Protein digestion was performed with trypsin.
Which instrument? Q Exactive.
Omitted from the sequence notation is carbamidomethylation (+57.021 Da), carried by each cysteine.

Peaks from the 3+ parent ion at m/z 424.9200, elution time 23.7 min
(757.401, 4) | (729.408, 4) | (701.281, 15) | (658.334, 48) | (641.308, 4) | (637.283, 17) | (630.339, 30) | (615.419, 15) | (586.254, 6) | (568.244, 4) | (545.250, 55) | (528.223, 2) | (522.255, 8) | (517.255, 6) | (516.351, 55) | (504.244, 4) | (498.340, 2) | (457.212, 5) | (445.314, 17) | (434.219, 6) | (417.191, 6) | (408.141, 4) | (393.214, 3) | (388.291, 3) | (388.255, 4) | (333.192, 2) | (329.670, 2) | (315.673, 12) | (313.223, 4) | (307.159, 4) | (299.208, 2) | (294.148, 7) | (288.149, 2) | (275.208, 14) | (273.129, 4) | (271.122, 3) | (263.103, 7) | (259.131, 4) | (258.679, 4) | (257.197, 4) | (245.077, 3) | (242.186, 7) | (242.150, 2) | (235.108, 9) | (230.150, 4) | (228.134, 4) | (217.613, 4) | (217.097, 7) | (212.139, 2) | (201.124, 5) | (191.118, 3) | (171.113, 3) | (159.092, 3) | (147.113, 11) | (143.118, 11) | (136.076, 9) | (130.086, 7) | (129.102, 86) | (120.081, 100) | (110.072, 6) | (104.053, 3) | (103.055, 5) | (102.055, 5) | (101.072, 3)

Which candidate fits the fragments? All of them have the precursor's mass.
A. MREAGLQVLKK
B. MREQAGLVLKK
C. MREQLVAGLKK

C. Matched b and y ions by option: 10 for A, 7 for B and 14 for C.

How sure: 0.99
Fragment annotation:
- 101.072: imm Q
- 102.055: imm E
- 104.053: imm M
- 129.102: y1-18
- 130.086: y1-17
- 147.113: y1
- 228.134: internal-VAG
- 242.150: internal-AGL
- 257.197: y2-18
- 258.679: y5^2+
- 271.122: b2-17
- 273.129: b4^2+
- 275.208: y2
- 288.149: b2
- 299.208: internal-GLK
- 329.670: b5^2+
- 388.291: y3
- 417.191: b3
- 445.314: y4
- 516.351: y5
- 517.255: a4
- 528.223: b4-17
- 545.250: b4
- 615.419: y6
- 630.339: a5
- 641.308: b5-17
- 658.334: b5
- 729.408: a6
- 757.401: b6